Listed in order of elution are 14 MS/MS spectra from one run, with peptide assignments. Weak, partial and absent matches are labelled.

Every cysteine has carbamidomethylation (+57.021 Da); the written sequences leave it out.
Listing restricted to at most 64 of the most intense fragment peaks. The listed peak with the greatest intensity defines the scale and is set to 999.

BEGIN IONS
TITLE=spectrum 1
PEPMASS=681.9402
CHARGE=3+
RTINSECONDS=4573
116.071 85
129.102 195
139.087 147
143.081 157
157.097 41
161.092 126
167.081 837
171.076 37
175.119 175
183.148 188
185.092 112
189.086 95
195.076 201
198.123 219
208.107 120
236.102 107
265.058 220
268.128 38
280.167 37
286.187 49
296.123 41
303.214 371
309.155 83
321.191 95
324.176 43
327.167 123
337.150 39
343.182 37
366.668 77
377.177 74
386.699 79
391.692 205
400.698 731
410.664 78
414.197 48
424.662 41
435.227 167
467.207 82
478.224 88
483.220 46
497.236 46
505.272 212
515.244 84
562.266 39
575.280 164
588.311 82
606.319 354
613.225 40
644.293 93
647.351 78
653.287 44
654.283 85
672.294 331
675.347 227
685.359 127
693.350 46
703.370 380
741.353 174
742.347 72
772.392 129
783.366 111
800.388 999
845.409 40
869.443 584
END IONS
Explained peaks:
m/z 303.21: y2 +RK
m/z 505.27: y4 +SD
m/z 606.32: y5 +T
m/z 703.37: y6 +P
m/z 189.09: b2 +TS
m/z 613.23: b5 +S[Phospho]KE
m/z 129.10: y1-H2O
m/z 286.19: y2-NH3
m/z 588.31: y5-H2O
m/z 685.36: y6-H2O
m/z 343.18: y6-H2O++
m/z 772.39: y7-H3PO4
m/z 386.70: y7-H3PO4++
m/z 869.44: y8-H3PO4
m/z 435.23: y8-H3PO4++
m/z 171.08: b2-H2O
m/z 515.24: b5-H3PO4
m/z 161.09: a2
Peptide call: TSS[Phospho]KESS[Phospho]PIPS[Phospho]PTSDRK (40%) or TSSKES[Phospho]S[Phospho]PIPS[Phospho]PTSDRK (15%) or TSS[Phospho]KES[Phospho]SPIPS[Phospho]PTSDRK (15%) or TS[Phospho]SKESS[Phospho]PIPS[Phospho]PTSDRK (5%)

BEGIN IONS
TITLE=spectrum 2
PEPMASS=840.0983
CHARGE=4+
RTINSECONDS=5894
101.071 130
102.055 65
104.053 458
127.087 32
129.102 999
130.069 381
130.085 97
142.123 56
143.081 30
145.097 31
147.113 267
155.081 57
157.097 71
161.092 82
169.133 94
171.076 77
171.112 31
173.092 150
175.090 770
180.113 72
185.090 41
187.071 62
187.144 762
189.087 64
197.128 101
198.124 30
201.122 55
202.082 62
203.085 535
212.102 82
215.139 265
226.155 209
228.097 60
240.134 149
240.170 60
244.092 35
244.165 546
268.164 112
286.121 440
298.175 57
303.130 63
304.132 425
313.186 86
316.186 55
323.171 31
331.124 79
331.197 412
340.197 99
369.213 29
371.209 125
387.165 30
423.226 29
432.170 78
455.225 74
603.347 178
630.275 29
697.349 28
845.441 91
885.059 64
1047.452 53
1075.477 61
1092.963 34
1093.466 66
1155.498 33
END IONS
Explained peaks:
m/z 147.11: y1 +K
m/z 244.17: y2 +P
m/z 331.20: y3 +S
m/z 603.35: y6 +GSK
m/z 845.44: y8 +NQ
m/z 423.23: y8++
m/z 203.09: b2 +MA
m/z 304.13: b3 +T
m/z 129.10: y1-H2O
m/z 130.09: y1-NH3
m/z 226.16: y2-H2O
m/z 313.19: y3-H2O
m/z 157.10: y3-H2O++
m/z 630.28: y12-H3PO4++
m/z 286.12: b3-H2O
m/z 175.09: a2
m/z 145.10: AT-CO internal
m/z 155.08: AT-H2O internal
m/z 173.09: AT internal
m/z 185.09: SP internal
m/z 187.07: GE internal
m/z 187.14: TL-CO internal
m/z 197.13: TL-H2O internal
m/z 212.10: PN internal
m/z 215.14: TL internal
m/z 244.09: GGE internal
m/z 298.18: TLT-H2O internal
m/z 316.19: TLT internal
m/z 340.20: KPN internal
m/z 455.23: PNKD internal
m/z 697.35: PNKDLE internal
m/z 101.07: immonium Q
m/z 102.06: immonium E
m/z 104.05: immonium M
Peptide call: MATLTS[Phospho]GGEKPNKDLESCS[Phospho]DDDNQGSKSPK selected as M+1 (40%) or MATLT[Phospho]SGGEKPNKDLESCS[Phospho]DDDNQGSKSPK selected as M+1 (15%) or MATLTSGGEKPNKDLES[Phospho]CS[Phospho]DDDNQGSKSPK selected as M+1 (15%) or MATLTS[Phospho]GGEKPNKDLES[Phospho]CSDDDNQGSKSPK selected as M+1 (10%)

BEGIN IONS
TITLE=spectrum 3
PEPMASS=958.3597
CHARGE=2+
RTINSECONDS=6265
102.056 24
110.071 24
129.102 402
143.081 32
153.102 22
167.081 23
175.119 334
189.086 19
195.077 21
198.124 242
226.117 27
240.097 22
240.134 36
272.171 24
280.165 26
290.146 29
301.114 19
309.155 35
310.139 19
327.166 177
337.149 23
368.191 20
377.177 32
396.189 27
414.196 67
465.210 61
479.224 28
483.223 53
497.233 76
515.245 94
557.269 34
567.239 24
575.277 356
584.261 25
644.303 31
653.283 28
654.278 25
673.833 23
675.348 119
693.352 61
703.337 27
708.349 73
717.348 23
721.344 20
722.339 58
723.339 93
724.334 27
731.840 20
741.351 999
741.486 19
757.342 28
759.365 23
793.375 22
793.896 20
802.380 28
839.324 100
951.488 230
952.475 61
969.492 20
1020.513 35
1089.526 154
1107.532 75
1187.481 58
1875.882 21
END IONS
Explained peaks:
m/z 175.12: y1 +R
m/z 290.15: y2 +D
m/z 377.18: y3 +S
m/z 575.28: y5 +PT
m/z 839.32: y7 +PS[Phospho]
m/z 189.09: b2 +TS
m/z 557.27: y5-H2O
m/z 644.30: y6-H3PO4
m/z 741.35: y7-H3PO4
m/z 951.49: y9-H3PO4
m/z 515.25: b5-H3PO4
m/z 102.06: immonium E
Peptide call: TSS[Phospho]KES[Phospho]SPIPS[Phospho]PTSDR (40%) or TSS[Phospho]KESS[Phospho]PIPS[Phospho]PTSDR (35%) or TSSKES[Phospho]S[Phospho]PIPS[Phospho]PTSDR (10%)

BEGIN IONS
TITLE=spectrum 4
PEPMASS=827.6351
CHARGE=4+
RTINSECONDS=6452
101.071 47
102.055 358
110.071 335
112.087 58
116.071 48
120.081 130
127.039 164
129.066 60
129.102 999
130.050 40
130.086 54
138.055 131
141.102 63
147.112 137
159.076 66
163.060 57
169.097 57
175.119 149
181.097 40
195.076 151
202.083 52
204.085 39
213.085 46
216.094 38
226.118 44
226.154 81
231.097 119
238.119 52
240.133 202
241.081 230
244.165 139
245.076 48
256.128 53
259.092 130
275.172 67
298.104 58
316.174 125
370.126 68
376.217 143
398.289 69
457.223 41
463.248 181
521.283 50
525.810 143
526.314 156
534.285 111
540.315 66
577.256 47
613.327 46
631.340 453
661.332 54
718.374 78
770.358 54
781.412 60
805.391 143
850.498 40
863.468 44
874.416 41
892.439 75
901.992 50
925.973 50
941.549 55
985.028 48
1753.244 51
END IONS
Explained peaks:
m/z 147.11: y1 +K
m/z 275.17: y3 +GA
m/z 376.22: y4 +T
m/z 463.25: y5 +S
m/z 534.29: y6 +A
m/z 631.34: y7 +P
m/z 316.17: y7++
m/z 718.37: y8 +S
m/z 805.39: y9 +S
m/z 892.44: y10 +S
m/z 398.29: b3 +LKR
m/z 941.55: b8
m/z 129.10: y1-H2O
m/z 130.09: y1-NH3
m/z 613.33: y7-H2O
m/z 874.42: y10-H2O
m/z 238.12: SPA-H2O internal
m/z 256.13: SPA internal
m/z 110.07: immonium H
m/z 112.09: immonium R-NH3
m/z 120.08: immonium F
Peptide call: LKRPTPTFHS[Phospho]SRTS[Phospho]LAGDTSNSSSPASTGAK selected as M+1 (10%) or LKRPTPTFHSS[Phospho]RTS[Phospho]LAGDTSNSSSPASTGAK selected as M+1 (10%) or LKRPTPTFHS[Phospho]S[Phospho]RTSLAGDTSNSSSPASTGAK selected as M+1 (10%) or LKRPTPTFHSSRT[Phospho]S[Phospho]LAGDTSNSSSPASTGAK selected as M+1 (5%)

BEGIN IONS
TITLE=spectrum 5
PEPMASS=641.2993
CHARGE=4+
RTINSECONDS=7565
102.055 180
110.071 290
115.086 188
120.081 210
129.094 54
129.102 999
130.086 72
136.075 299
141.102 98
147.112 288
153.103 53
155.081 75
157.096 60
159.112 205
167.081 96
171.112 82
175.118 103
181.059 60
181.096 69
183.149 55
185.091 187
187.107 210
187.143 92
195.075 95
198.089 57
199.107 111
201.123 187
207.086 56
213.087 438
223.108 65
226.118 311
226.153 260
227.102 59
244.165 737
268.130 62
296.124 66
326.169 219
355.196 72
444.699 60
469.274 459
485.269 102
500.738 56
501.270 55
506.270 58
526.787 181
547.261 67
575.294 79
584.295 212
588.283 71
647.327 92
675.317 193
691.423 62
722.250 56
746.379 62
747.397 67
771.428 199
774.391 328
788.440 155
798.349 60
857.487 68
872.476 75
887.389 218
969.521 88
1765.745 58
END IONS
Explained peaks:
m/z 147.11: y1 +K
m/z 244.17: y2 +P
m/z 469.27: y4 +PQ
m/z 771.43: y7 +SSK
m/z 872.48: y8 +T
m/z 969.52: y9 +P
m/z 485.27: y9++
m/z 187.11: b2 +VS
m/z 506.27: b4 +YR
m/z 129.10: y1-H2O
m/z 130.09: y1-NH3
m/z 226.15: y2-H2O
m/z 355.20: y3-NH3
m/z 526.79: y10-H3PO4++
m/z 584.30: y11-H3PO4++
m/z 774.39: b7-H3PO4
m/z 159.11: a2
m/z 326.17: PDL internal
m/z 136.08: immonium Y
Peptide call: VSYRAS[Phospho]QPDLVDT[Phospho]PTSSKPQPK selected as M+1 (98%)

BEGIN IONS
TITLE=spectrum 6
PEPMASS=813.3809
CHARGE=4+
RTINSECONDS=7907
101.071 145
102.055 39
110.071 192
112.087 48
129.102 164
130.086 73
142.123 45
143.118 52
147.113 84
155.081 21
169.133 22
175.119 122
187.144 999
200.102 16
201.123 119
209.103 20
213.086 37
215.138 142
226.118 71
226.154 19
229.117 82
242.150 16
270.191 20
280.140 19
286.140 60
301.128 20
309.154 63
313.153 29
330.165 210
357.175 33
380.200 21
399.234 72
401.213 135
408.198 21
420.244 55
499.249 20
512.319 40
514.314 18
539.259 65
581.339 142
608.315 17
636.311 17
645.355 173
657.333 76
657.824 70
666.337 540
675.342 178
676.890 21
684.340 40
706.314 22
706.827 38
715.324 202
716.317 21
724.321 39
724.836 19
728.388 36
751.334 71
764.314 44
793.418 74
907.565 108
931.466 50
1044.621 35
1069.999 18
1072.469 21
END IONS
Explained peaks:
m/z 147.11: y1 +K
m/z 420.24: y4 +SSV
m/z 645.36: y6 +PQ
m/z 215.14: b2 +TI
m/z 330.17: b3 +D
m/z 129.10: y1-H2O
m/z 130.09: y1-NH3
m/z 728.39: y7-H3PO4
m/z 187.14: a2
m/z 200.10: GAA internal
m/z 242.15: LGA internal
m/z 280.14: AAH internal
m/z 286.14: DLG internal
m/z 357.18: DLGA internal
m/z 499.25: PQSSV internal
m/z 101.07: immonium Q
m/z 110.07: immonium H
Peptide call: TIDLGAAAHYTGDKASPDQNASTHT[Phospho]PQSSVK selected as M+2 (25%) or TIDLGAAAHYTGDKAS[Phospho]PDQNASTHTPQSSVK selected as M+2 (15%) or TIDLGAAAHYTGDKASPDQNAS[Phospho]THTPQSSVK selected as M+2 (10%)

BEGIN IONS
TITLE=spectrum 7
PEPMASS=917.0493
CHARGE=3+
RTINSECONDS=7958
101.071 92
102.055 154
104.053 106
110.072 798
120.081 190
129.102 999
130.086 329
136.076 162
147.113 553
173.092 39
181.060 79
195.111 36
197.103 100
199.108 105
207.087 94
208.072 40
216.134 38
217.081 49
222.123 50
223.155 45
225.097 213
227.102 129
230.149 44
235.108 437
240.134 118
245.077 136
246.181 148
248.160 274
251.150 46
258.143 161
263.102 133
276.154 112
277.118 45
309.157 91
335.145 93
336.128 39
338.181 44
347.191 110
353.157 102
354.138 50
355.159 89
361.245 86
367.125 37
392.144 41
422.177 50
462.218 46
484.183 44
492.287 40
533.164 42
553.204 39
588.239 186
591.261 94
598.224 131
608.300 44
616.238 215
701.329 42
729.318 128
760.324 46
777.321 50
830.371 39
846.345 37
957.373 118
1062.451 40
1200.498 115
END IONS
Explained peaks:
m/z 147.11: y1 +K
m/z 276.15: y2 +E
m/z 347.19: y3 +A
m/z 462.22: y4 +D
m/z 591.26: y5 +E
m/z 777.32: y7 +AD
m/z 263.10: b2 +DF
m/z 392.14: b3 +E
m/z 616.24: b5 +SH
m/z 729.32: b6 +I
m/z 830.37: b7 +T
m/z 129.10: y1-H2O
m/z 130.09: y1-NH3
m/z 258.14: y2-H2O
m/z 846.35: y8-H3PO4
m/z 1200.50: y11-H3PO4
m/z 598.22: b5-H2O
m/z 1062.45: b9-H2O
m/z 235.11: a2
m/z 588.24: a5
m/z 197.10: SH-CO internal
m/z 199.11: PE-CO internal
m/z 207.09: SH-H2O internal
m/z 217.08: ES internal
m/z 223.16: HI-CO internal
m/z 225.10: SH internal
m/z 227.10: PE internal
m/z 245.08: DE internal
m/z 251.15: HI internal
m/z 277.12: FE internal
m/z 336.13: ESH-H2O internal
m/z 338.18: SHI internal
m/z 354.14: ESH internal
m/z 355.16: PEQ internal
m/z 101.07: immonium Q
m/z 102.06: immonium E
m/z 110.07: immonium H
m/z 120.08: immonium F
m/z 136.08: immonium Y
Peptide call: DFESHITSYKQNPEQS[Phospho]ADEDAEK selected as M+1 (98%)

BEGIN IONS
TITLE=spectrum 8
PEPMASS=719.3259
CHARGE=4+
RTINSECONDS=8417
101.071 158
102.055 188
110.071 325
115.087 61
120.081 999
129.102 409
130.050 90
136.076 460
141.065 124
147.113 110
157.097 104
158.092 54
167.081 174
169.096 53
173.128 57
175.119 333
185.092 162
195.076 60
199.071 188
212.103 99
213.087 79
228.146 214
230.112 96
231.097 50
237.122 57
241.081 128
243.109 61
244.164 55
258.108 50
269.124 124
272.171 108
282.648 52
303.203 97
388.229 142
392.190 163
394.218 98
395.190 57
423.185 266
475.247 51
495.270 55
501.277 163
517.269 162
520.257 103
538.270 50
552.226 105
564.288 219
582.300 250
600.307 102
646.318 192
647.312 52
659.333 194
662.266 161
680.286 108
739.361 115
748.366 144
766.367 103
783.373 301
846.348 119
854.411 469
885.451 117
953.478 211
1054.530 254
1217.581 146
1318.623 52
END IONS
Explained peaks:
m/z 175.12: y1 +R
m/z 388.23: y3 +NV
m/z 517.27: y4 +E
m/z 646.32: y5 +E
m/z 783.37: y6 +H
m/z 392.19: y6++
m/z 854.41: y7 +A
m/z 953.48: y8 +V
m/z 1054.53: y9 +T
m/z 1217.58: y10 +Y
m/z 1318.62: y11 +T
m/z 228.15: b2 +RA
m/z 680.29: b6
m/z 158.09: y1-NH3
m/z 394.22: b4-H3PO4
m/z 495.27: b5-H3PO4
m/z 582.30: b6-H3PO4
m/z 662.27: b6-H2O
m/z 846.35: b8-H2O
m/z 157.10: SP-CO internal
m/z 167.08: SP-H2O internal
m/z 169.10: AP internal
m/z 185.09: SP internal
m/z 212.10: TQ-H2O internal
m/z 213.09: ET-H2O internal
m/z 230.11: TQ internal
m/z 231.10: ET internal
m/z 258.11: QE internal
m/z 101.07: immonium Q
m/z 102.06: immonium E
m/z 110.07: immonium H
m/z 120.08: immonium F
m/z 136.08: immonium Y
Peptide call: RAPS[Phospho]TSPSFEGTQETYTVAHEENVR selected as M+1 (60%) or RAPSTS[Phospho]PSFEGTQETYTVAHEENVR selected as M+1 (25%) or RAPST[Phospho]SPSFEGTQETYTVAHEENVR selected as M+1 (10%)

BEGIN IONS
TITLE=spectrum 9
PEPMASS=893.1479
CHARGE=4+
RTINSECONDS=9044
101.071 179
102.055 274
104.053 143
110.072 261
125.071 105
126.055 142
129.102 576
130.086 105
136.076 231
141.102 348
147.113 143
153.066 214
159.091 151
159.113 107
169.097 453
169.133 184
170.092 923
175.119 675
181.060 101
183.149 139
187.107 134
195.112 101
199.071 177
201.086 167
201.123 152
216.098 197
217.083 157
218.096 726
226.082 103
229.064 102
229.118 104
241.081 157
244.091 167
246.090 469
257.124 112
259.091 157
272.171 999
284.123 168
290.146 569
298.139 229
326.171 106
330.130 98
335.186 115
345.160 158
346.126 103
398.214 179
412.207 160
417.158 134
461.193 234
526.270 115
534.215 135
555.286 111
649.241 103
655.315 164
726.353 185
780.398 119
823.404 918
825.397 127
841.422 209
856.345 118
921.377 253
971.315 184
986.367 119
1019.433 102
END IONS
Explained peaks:
m/z 175.12: y1 +R
m/z 825.40: y15++
m/z 555.29: b5-H3PO4
m/z 780.40: b7-H3PO4
m/z 101.07: immonium Q
m/z 102.06: immonium E
Peptide call: RESIS[Phospho]PQPADSACSSPAPSTGKVEAALNENTCR selected as M+2 (25%) or RES[Phospho]ISPQPADSACSSPAPSTGKVEAALNENTCR selected as M+2 (5%) or RES[Phospho]ISPQPADSACSSPAPSTGKVEAALNEN[Deamidated]TCR selected as M+1 (5%)

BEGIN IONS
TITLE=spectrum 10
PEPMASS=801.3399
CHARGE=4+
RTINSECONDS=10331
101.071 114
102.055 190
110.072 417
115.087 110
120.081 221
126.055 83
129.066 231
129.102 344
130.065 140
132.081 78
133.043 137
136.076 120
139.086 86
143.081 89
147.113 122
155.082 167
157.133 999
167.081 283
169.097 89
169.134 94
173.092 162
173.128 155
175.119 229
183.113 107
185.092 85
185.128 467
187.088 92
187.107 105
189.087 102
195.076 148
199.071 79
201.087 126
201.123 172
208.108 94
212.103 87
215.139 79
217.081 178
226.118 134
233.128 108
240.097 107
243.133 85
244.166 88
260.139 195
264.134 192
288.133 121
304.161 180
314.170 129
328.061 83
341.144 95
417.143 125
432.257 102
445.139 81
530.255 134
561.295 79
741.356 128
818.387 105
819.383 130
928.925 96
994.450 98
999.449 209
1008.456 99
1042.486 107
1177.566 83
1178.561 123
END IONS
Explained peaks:
m/z 147.11: y1 +K
m/z 432.26: y3 +ER
m/z 561.30: y4 +E
m/z 819.38: y6 +EE
m/z 185.13: b2 +AL
m/z 314.17: b3 +E
m/z 129.10: y1-H2O
m/z 157.13: a2
m/z 101.07: immonium Q
m/z 102.06: immonium E
m/z 110.07: immonium H
m/z 133.04: immonium C(cam)
Peptide call: ALEAAS[Phospho]LSQHPPSLCIS[Phospho]DSEEEEEERK selected as M+1 (20%) or ALEAASLS[Phospho]QHPPSLCIS[Phospho]DSEEEEEERK selected as M+1 (15%) or ALEAAS[Phospho]LSQHPPS[Phospho]LCISDSEEEEEERK selected as M+1 (15%) or ALEAASLS[Phospho]QHPPS[Phospho]LCISDSEEEEEERK selected as M+1 (10%)

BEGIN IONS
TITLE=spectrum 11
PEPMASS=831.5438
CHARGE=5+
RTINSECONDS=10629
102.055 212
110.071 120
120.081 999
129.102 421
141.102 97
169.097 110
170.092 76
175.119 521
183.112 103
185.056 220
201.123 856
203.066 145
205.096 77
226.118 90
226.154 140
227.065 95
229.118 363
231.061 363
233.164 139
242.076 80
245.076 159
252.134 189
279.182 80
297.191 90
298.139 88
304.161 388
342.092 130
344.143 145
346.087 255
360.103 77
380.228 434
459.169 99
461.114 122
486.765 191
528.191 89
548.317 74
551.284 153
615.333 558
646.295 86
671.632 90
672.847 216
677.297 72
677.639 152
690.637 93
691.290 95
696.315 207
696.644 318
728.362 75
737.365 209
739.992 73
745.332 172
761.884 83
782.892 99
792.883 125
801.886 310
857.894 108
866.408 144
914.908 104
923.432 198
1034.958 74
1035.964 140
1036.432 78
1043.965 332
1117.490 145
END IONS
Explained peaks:
m/z 175.12: y1 +R
m/z 304.16: y2 +E
m/z 486.77: y8++
m/z 551.28: y9++ +E
m/z 615.33: y10++ +K
m/z 672.85: y11++ +D
m/z 737.37: y12++ +E
m/z 801.89: y13++ +E
m/z 866.41: y14++ +E
m/z 923.43: y15++ +N
m/z 226.15: b2 +KP
m/z 297.19: b3 +A
m/z 646.30: b6 +T[Phospho]PA
m/z 728.36: y12-H2O++
m/z 792.88: y13-H2O++
m/z 857.89: y14-NH3++
m/z 914.91: y15-NH3++
m/z 1043.97: y18-H3PO4++
m/z 1117.49: y19-H3PO4++
m/z 279.18: b3-H2O
m/z 380.23: b4-H3PO4
m/z 548.32: b6-H3PO4
m/z 141.10: PA-CO internal
m/z 169.10: PA internal
m/z 201.12: DI-CO internal
m/z 203.07: DD-CO internal
m/z 205.10: FG internal
m/z 227.07: ED-H2O internal
m/z 229.12: DI internal
m/z 231.06: DD internal
m/z 245.08: ED internal
m/z 298.14: PAE internal
m/z 342.09: EDD-H2O internal
m/z 344.14: DDI internal
m/z 346.09: DDD internal
m/z 360.10: EDD internal
m/z 459.17: DDDI internal
m/z 528.19: PAEDD internal
m/z 102.06: immonium E
m/z 120.08: immonium F
Peptide call: KPAT[Phospho]PAEDDEDDDIDLFGS[Phospho]DNEEEDKEAAQLREER selected as M+2 (90%)

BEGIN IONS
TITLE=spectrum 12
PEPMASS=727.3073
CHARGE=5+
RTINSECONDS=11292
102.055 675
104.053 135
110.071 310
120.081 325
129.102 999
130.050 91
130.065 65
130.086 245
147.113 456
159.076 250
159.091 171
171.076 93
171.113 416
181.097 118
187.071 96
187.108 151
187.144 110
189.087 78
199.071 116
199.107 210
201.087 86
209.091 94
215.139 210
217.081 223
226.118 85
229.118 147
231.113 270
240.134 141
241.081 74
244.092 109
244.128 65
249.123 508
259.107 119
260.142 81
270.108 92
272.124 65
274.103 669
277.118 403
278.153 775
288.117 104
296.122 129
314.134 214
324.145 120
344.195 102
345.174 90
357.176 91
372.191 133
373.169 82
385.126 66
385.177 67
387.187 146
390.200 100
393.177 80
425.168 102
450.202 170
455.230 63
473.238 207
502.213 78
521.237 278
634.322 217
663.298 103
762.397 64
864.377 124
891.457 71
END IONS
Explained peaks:
m/z 147.11: y1 +K
m/z 278.15: y2 +M
m/z 393.18: y3 +D
m/z 450.20: y4 +G
m/z 521.24: y5 +A
m/z 634.32: y6 +L
m/z 891.46: y8 +EK
m/z 277.12: b2 +EF
m/z 390.20: b3 +I
m/z 663.30: b6 +TGD
m/z 129.10: y1-H2O
m/z 130.09: y1-NH3
m/z 260.14: y2-H2O
m/z 864.38: y15-H3PO4++
m/z 259.11: b2-H2O
m/z 372.19: b3-H2O
m/z 473.24: b4-H2O
m/z 102.06: a1
m/z 249.12: a2
m/z 159.08: TG internal
m/z 171.11: PT-CO internal
m/z 181.10: PT-H2O internal
m/z 187.07: DA internal
m/z 187.14: IT-CO internal
m/z 189.09: TD-CO internal
m/z 199.07: TD-H2O internal
m/z 199.11: PT internal
m/z 201.09: AE internal
m/z 215.14: IT internal
m/z 217.08: TD internal
m/z 229.12: VE internal
m/z 244.09: EN internal
m/z 270.11: TDA-H2O internal
m/z 272.12: GDV internal
m/z 274.10: TGD internal
m/z 288.12: TDA internal
m/z 296.12: PTD-H2O internal
m/z 314.13: PTD internal
m/z 324.15: WH internal
m/z 357.18: LAGD internal
m/z 373.17: TGDV internal
m/z 387.19: EEK internal
m/z 104.05: immonium M
m/z 110.07: immonium H
m/z 120.08: immonium F
m/z 159.09: immonium W
Peptide call: EFITGDVEPTDAESEWHS[Phospho]ENEEEEKLAGDMK selected as M+1 (75%) or EFITGDVEPTDAES[Phospho]EWHSENEEEEKLAGDMK selected as M+1 (5%)

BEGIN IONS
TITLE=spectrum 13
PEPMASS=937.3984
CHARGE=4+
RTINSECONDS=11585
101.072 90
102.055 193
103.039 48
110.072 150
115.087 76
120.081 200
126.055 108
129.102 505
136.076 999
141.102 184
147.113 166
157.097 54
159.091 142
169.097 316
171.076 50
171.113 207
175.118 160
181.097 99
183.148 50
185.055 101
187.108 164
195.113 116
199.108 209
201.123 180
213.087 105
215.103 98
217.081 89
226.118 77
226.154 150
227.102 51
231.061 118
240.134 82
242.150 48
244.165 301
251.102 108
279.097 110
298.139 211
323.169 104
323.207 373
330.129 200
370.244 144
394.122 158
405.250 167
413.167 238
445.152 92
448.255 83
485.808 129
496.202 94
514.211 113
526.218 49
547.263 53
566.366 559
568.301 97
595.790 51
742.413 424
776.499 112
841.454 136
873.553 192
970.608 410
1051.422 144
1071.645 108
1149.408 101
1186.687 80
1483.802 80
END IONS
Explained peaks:
m/z 147.11: y1 +K
m/z 244.17: y2 +P
m/z 566.37: y5 +PPK
m/z 776.50: y7 +PL
m/z 873.55: y8 +P
m/z 970.61: y9 +P
m/z 485.81: y9++
m/z 1071.65: y10 +T
m/z 1186.69: y11 +D
m/z 1483.80: y14 +PAE
m/z 742.41: y14++
m/z 841.45: y16++ +PT
m/z 370.24: b3 +KQL
m/z 129.10: y1-H2O
m/z 226.15: y2-H2O
m/z 240.13: b2-NH3
m/z 120.08: b2-H2O++
m/z 568.30: b5-H3PO4
m/z 298.14: PAE internal
m/z 323.21: PPK internal
m/z 330.13: DDV internal
m/z 394.12: DDY internal
m/z 405.25: PPPL internal
m/z 413.17: PAED internal
m/z 445.15: DDVD internal
m/z 514.21: PAEDT internal
m/z 101.07: immonium Q
m/z 102.06: immonium E
m/z 136.08: immonium Y
Peptide call: KQLS[Phospho]ES[Phospho]S[Phospho]DDDYDDVDIPTPAEDTPPPLPPKPK (35%) or KQLS[Phospho]ES[Phospho]SDDDY[Phospho]DDVDIPTPAEDTPPPLPPKPK (15%) or KQLS[Phospho]ESS[Phospho]DDDY[Phospho]DDVDIPTPAEDTPPPLPPKPK (15%) or KQLSES[Phospho]S[Phospho]DDDY[Phospho]DDVDIPTPAEDTPPPLPPKPK (10%)

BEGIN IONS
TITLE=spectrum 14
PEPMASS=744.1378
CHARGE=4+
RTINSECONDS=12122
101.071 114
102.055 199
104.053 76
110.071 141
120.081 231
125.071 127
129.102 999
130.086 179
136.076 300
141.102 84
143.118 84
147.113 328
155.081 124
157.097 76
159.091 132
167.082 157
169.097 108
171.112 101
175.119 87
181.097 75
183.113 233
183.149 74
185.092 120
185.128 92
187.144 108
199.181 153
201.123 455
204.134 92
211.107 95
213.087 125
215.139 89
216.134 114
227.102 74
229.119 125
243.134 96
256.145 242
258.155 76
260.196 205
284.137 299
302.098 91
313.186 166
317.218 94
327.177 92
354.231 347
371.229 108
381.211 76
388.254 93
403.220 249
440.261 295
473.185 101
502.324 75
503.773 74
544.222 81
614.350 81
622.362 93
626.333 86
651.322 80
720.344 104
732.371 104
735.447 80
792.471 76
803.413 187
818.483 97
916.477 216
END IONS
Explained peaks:
m/z 147.11: y1 +K
m/z 260.20: y2 +I
m/z 502.32: y4 +LE
m/z 732.37: y6 +DD
m/z 803.41: y7 +A
m/z 258.16: b2 +RT
m/z 651.32: b5 +S[Phospho]II
m/z 129.10: y1-H2O
m/z 130.09: y1-NH3
m/z 371.23: y3-H2O
m/z 327.18: b3-H3PO4
m/z 440.26: b4-H3PO4
m/z 720.34: b6-H2O
m/z 302.10: ADD internal
m/z 313.19: KPS internal
m/z 473.19: DDLE internal
m/z 614.35: PSKSTL internal
m/z 102.06: immonium E
m/z 159.09: immonium W
Peptide call: RTS[Phospho]IISLT[Phospho]PWKPSKSTLLADDLEIK selected as M+1 (40%) or RTS[Phospho]IIS[Phospho]LTPWKPSKSTLLADDLEIK selected as M+1 (30%) or RTS[Phospho]IISLTPWKPS[Phospho]KSTLLADDLEIK selected as M+1 (5%)

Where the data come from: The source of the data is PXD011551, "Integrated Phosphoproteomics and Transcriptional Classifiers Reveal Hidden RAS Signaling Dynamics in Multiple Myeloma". The biological source of the sample is Homo sapiens. Cells lysed in guanidine HCl, trypsin digested, desalted on C18, phosphopeptides enriched by Fe3+-IMAC; nanoLC 3.5 h gradient on C18, Q Exactive Plus, data-dependent HCD, label-free. Sample details: health: multiple myeloma; strain: MM.1S; extract: phosphopeptide enrichment (Fe3+-IMAC). Peptides were generated by digestion with trypsin. How were the spectra acquired? On Q Exactive Plus, using HCD.